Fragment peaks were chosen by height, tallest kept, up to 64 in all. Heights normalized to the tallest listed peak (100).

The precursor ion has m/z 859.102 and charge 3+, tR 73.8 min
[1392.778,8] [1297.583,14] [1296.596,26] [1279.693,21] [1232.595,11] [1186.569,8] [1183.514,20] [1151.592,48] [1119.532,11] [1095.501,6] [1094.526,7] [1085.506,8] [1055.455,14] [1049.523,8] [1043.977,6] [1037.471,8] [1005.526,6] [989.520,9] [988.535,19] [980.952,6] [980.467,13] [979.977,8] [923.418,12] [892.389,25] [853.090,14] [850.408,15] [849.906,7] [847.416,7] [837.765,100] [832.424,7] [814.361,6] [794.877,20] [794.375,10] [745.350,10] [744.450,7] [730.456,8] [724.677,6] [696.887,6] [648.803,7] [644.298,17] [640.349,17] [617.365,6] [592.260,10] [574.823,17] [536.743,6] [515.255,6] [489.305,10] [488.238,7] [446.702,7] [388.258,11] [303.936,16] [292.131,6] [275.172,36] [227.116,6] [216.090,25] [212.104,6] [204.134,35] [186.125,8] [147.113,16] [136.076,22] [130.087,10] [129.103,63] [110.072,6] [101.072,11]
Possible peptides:
1. SRAEAETM[+15.9949]YQIKYEELQTLAGK, fairly high, 90%
Molecular formula: C111H179N29O39S | Monoisotopic mass: 2574.2636 Da | Intensity explained: 75% | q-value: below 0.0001 | Organism: Mus musculus | Neutral mass: 2574.284 Da | Order not shown by the fragments: S1-A5
Ion assignments: 101.072: Imm-Q; 129.103: y1-18; 130.087: y1-17; 136.076: Imm-Y; 147.113: y1; 186.125: y2-18; 204.134: y2; 227.116: b2-17; 275.172: y3; 292.131: internal YQ; 388.258: y4; 446.702: b8^2; 489.305: y5; 515.255: b5; 592.260: b10^2; 617.365: y6; 640.349: y11^2; 644.298: b6; 648.803: b11^2; 696.887: y12^2; 730.456: y7; 745.350: b7; 794.375: b13^2; 837.765: p-64^3; 849.906: b14-18^2; 853.090: p-18^3; 892.389: b8; 923.418: b15^2; 979.977: b16^2; 988.535: y9; 1043.977: b17^2; 1055.455: b9; 1085.506: b18-18^2; 1094.526: b18^2; 1151.592: y10; 1183.514: b10; 1186.569: b20^2; 1232.595: b11-64; 1279.693: y11; 1296.596: b11; 1392.778: y12

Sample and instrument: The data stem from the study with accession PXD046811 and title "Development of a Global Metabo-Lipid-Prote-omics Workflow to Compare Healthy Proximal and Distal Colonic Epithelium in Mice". This sample is of Mus musculus origin. The sample: genotype: wild type; health: healthy. Enzyme: trypsin. The spectra come from Q Exactive HF-X, and fragmentation was by HCD.